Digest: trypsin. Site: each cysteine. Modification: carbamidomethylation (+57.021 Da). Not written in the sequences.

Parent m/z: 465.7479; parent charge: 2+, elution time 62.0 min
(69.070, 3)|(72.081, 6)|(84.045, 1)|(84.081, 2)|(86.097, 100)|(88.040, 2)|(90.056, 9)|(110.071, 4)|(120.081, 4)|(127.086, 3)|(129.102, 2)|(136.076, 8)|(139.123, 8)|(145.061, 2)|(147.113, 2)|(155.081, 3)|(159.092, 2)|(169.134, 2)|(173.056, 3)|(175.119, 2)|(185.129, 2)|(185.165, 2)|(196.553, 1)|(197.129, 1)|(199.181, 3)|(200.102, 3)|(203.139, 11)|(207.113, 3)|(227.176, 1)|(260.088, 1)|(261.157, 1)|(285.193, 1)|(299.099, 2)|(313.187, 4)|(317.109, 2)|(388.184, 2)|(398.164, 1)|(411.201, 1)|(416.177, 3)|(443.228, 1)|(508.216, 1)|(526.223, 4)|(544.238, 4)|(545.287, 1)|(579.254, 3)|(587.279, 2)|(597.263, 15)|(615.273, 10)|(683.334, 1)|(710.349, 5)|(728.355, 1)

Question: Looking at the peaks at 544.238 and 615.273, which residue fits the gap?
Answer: Here the gap is 71.035, a match for alanine (A) with its residue mass of 71.037.

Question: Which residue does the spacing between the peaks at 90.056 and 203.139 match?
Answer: The gap amounts to 113.083; the matching residue is leucine or isoleucine (L/I) at residue mass 113.084.

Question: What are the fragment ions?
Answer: 90.056 y1 +A | 203.139 y2 +I | 173.056 b2 +DG | 260.088 b3 +S | 317.109 b4 +G | 416.177 b5 +V | 544.238 b7 +GA | 615.273 b8 +A | 728.355 b9 +L | 185.129 y2-H2O | 299.099 b4-H2O | 398.164 b5-H2O | 526.223 b7-H2O | 597.263 b8-H2O | 710.349 b9-H2O | 88.040 a1 | 145.061 a2 | 388.184 a5 | 587.279 a8 | 199.181 internal LI-CO | 200.102 internal GAA | 227.176 internal LI | 313.187 internal GAAL | 72.081 Imm-V | 86.097 Imm-L/I

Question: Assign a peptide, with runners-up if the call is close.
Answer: DGSGVGAALIA
How sure: confident, 99%
Runners-up: -

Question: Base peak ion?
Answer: m/z 86.097 is labelled Imm-L/I, which refers to the immonium ion of leucine or isoleucine.